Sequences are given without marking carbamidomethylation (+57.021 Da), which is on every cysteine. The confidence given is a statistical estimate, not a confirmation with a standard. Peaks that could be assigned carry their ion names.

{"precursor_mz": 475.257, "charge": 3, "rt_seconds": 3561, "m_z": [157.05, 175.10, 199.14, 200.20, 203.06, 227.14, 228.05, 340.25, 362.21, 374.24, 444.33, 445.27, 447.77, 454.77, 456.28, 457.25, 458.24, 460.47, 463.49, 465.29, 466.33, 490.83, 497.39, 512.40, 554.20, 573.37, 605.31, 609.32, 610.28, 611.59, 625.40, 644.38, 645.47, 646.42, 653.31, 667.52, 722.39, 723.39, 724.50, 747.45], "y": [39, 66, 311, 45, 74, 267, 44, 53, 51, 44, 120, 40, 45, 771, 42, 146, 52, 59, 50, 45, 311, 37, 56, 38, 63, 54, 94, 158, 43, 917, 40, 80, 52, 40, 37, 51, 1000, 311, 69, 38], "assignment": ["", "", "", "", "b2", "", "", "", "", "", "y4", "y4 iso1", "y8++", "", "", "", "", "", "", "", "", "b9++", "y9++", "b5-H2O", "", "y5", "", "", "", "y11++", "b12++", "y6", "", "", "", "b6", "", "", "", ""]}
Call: TTDLVHIAEPTAR
Confidence: 99%
Modifications: none
Formula: C61H102N18O21
Calculated mass: 1422.7467 Da
Intensity explained: 27%
Bond coverage: 8 of 12
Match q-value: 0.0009
Protein: Pyruvate carboxylase (HNR31_000896, A0A7V9Z4Z8)
Residues: 555-567
Species: Thermaerobacillus caldiproteolyticus

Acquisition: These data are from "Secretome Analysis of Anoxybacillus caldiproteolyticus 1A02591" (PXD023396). The sample comes from Thermaerobacillus caldiproteolyticus. The sample: strain: 1A02591; material: culture supernatant (secretome); medium: casein medium (0.3% casein, 0.2% yeast extract, artificial seawater, pH 7.5); time: 12 h growth at 55°C; extract: TCA/acetone precipitated proteins, trypsin digest; genome: JAEILW000000000. Proteolytic enzyme: trypsin. MS instrument: LTQ Orbitrap Elite | fragmentation: CID. Fragment tolerance: 0.5 m/z.